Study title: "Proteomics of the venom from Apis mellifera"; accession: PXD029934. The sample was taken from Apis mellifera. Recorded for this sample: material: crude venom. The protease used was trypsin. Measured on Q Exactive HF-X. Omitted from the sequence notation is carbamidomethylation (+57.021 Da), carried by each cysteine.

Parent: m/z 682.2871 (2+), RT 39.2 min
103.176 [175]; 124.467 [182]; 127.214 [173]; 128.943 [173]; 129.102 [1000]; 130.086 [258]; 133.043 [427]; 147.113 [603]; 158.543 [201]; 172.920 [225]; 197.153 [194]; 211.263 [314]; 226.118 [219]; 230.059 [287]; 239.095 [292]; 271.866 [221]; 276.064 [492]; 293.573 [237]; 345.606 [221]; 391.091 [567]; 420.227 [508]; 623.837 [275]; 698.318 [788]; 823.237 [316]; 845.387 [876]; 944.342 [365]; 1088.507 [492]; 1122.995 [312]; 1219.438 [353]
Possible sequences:
1) CDDKFYDCLK: 99%
Modified residues: only the fixed ones
Chemical formula: C58H86N14O20S2
Error: +0.9 ppm
Explained intensity: 59%
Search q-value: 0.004
Measured neutral mass: 1362.560 Da
Peptide ends: one end was not made by the enzyme
Annotation: 129.102: y1-18, 130.086: y1-17, 133.043: a1, 147.113: y1, 276.064: b2, 391.091: b3, 420.227: y3, 698.318: y5, 845.387: y6, 944.342: b7, 1088.507: y8